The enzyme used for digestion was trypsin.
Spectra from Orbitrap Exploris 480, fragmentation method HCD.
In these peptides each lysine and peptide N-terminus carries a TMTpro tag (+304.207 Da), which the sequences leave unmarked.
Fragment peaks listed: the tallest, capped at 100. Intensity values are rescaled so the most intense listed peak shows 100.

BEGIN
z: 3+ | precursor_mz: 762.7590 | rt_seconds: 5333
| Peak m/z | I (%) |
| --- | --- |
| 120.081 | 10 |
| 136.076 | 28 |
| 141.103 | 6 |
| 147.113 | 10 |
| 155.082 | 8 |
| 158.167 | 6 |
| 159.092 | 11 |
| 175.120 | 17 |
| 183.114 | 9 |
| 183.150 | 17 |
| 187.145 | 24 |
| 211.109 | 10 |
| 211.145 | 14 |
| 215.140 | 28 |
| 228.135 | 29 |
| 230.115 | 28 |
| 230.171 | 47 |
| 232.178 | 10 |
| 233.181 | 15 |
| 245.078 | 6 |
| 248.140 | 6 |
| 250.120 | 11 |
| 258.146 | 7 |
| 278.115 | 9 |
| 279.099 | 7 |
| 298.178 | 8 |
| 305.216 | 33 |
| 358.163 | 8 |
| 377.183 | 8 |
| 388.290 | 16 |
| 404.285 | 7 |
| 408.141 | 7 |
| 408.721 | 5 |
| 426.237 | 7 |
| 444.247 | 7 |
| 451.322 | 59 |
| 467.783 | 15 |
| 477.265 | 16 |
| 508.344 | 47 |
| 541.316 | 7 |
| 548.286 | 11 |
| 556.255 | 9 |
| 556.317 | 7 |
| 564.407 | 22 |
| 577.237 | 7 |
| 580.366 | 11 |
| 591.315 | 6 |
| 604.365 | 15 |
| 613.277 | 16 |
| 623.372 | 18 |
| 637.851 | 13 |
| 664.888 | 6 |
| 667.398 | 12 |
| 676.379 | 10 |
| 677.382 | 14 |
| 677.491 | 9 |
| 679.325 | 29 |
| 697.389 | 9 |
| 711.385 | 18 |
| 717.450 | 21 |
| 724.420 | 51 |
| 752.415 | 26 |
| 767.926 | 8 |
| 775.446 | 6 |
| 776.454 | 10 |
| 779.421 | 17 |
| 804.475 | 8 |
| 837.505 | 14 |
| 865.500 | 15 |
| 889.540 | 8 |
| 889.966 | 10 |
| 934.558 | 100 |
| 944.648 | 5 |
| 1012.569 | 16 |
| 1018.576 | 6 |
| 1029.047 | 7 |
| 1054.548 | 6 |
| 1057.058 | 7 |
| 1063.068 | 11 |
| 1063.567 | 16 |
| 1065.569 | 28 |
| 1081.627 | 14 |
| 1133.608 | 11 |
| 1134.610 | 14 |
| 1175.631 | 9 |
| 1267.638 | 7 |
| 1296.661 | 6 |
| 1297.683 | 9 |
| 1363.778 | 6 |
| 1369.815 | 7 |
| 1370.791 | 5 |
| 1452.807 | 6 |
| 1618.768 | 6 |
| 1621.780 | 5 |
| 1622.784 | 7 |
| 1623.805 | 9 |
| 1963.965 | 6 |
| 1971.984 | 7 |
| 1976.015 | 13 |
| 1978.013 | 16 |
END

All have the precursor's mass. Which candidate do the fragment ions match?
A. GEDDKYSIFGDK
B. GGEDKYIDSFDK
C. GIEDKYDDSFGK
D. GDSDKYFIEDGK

D (GDSDKYFIEDGK). Matched b and y ion counts: 3 for A, 1 for B, 4 for C and 15 for D.

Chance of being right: 0.99
Peak identities: 451.322 = y1, 508.344 = y2, 305.216 = intact tag, 679.325 = b4, 136.076 = Imm-Y, 752.415 = y4, 711.385 = b7^2+, 623.372 = y3, 1012.569 = y6, 477.265 = b2, 865.500 = y5, 637.851 = b6^2+, 120.081 = Imm-F, 889.966 = b10^2+, 1175.631 = y7, 767.926 = b8^2+, 804.475 = y8^2+, 358.163 = internal IED, 556.317 = b5^2+